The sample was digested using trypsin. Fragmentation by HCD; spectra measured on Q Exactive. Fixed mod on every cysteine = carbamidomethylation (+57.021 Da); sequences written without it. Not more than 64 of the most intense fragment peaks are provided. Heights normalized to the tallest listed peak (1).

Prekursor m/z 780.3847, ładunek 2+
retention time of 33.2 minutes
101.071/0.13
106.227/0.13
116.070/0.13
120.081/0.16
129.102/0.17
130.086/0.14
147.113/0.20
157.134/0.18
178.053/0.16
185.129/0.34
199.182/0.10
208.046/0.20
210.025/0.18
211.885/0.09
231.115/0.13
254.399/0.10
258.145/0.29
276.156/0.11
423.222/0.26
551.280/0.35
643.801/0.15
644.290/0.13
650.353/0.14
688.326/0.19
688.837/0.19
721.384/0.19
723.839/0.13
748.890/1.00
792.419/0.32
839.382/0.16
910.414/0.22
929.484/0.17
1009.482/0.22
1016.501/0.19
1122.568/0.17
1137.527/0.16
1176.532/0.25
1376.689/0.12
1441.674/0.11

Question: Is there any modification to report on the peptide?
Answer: None to report.

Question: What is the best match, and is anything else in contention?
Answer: IAAQCSHAAVGAFEK
Match probability: 0.99
Next best: none

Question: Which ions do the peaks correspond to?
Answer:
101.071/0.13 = immonium Q
106.227/0.13 = ?
116.070/0.13 = ?
120.081/0.16 = immonium F
129.102/0.17 = y1-H2O
130.086/0.14 = y1-NH3
147.113/0.20 = y1
157.134/0.18 = a2
178.053/0.16 = ?
185.129/0.34 = b2
199.182/0.10 = ?
208.046/0.20 = ?
210.025/0.18 = ?
211.885/0.09 = ?
231.115/0.13 = ?
254.399/0.10 = ?
258.145/0.29 = y2-H2O
276.156/0.11 = y2
423.222/0.26 = y3
551.280/0.35 = y5
643.801/0.15 = y12-H2O^2+
644.290/0.13 = y12-NH3^2+
650.353/0.14 = y6
688.326/0.19 = y13^2+
688.837/0.19 = ?
721.384/0.19 = y7
723.839/0.13 = y14^2+
748.890/1.00 = ?
792.419/0.32 = y8
839.382/0.16 = b8
910.414/0.22 = b9
929.484/0.17 = y9
1009.482/0.22 = b10
1016.501/0.19 = y10
1122.568/0.17 = ?
1137.527/0.16 = b12
1176.532/0.25 = y11
1376.689/0.12 = ?
1441.674/0.11 = ?

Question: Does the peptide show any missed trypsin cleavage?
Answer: No missed sites.